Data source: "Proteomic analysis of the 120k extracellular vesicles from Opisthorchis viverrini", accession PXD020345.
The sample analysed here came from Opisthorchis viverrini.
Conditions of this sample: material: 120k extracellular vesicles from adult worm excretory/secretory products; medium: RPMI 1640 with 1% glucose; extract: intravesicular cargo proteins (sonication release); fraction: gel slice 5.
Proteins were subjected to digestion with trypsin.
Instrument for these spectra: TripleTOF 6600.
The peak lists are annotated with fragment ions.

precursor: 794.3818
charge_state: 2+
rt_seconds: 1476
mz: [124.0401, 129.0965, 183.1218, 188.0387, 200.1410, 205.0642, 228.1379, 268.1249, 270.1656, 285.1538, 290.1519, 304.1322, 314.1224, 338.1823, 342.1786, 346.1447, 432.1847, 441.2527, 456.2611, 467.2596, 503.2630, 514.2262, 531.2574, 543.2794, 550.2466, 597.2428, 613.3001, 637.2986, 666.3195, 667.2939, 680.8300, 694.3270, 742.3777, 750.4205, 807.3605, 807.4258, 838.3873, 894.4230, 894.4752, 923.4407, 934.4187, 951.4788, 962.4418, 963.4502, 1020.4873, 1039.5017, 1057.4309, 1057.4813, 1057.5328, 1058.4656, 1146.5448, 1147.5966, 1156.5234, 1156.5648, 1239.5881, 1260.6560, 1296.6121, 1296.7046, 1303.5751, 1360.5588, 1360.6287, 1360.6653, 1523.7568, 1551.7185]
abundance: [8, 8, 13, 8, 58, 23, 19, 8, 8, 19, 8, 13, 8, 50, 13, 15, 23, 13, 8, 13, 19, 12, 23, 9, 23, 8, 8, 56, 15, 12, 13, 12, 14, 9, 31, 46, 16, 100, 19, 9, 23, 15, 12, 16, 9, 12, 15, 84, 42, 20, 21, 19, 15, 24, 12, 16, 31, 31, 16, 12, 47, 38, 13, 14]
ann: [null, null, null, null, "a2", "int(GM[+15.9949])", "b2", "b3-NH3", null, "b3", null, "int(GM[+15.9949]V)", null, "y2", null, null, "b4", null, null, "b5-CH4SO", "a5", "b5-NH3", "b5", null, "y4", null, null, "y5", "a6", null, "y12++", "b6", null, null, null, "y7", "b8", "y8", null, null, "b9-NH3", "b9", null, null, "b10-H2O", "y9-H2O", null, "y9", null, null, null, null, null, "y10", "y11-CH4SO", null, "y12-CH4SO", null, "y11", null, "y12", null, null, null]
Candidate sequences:
1. NIGM[+15.9949]VYSGLSPDYR 90%
Calculated monoisotopic mass: 1586.7399 Da | Mass error: +5.8 ppm | Bond coverage: 10 of 13 | Neutral mass: 1586.749 Da